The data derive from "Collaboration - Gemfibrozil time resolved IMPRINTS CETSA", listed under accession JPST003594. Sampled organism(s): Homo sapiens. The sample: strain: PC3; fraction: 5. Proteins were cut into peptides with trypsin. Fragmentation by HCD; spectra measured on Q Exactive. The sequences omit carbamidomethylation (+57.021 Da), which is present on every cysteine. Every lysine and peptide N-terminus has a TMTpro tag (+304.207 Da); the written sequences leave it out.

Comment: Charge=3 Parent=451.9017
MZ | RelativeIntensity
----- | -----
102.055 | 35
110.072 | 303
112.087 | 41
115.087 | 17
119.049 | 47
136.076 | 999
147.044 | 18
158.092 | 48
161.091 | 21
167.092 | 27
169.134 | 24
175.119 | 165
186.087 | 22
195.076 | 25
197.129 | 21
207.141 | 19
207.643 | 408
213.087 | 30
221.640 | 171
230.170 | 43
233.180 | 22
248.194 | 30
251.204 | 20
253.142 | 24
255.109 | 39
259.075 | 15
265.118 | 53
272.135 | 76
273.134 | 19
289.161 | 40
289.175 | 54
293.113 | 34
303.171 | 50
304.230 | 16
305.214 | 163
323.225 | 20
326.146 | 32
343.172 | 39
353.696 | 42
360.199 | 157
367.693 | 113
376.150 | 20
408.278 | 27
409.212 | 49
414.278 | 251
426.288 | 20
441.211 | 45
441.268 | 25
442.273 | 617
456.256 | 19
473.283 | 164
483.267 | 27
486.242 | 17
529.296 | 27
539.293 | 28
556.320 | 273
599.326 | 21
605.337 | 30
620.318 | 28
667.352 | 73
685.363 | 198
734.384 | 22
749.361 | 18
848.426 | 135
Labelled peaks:
  175.119 y1 +R
  289.161 y2 +N
  360.199 y3 +A
  473.283 y4 +L
  620.318 y5 +M[Oxidation]
  749.361 y6 +E
  442.273 b1 +H
  221.640 b1(2+)
  605.337 b2 +Y
  303.171 b2(2+)
  734.384 b3 +E
  367.693 b3(2+)
  441.211 b4(2+) +M[Oxidation]
  158.092 y1-17
  272.135 y2-17
  343.172 y3-17
  456.256 y4-17
  556.320 y5-64
  685.363 y6-64
  848.426 y7-64
  414.278 a1
  186.087 internal-AN
  265.118 internal-YE-28
  293.113 internal-YE
  102.055 imm E
  110.072 imm H
  112.087 imm R-17
  136.076 imm Y
  305.214 tag ion
Candidate sequences:
#1 HYEM[Oxidation]LANR [0.99]
Modifications: oxidation on M4
Theoretical neutral mass: 1352.6832 Da
Precursor error: +0.1 ppm
Backbone bonds with an ion: 7 of 7
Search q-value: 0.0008
Measured neutral mass: 1352.683 Da
Order not fixed by the main ion series: none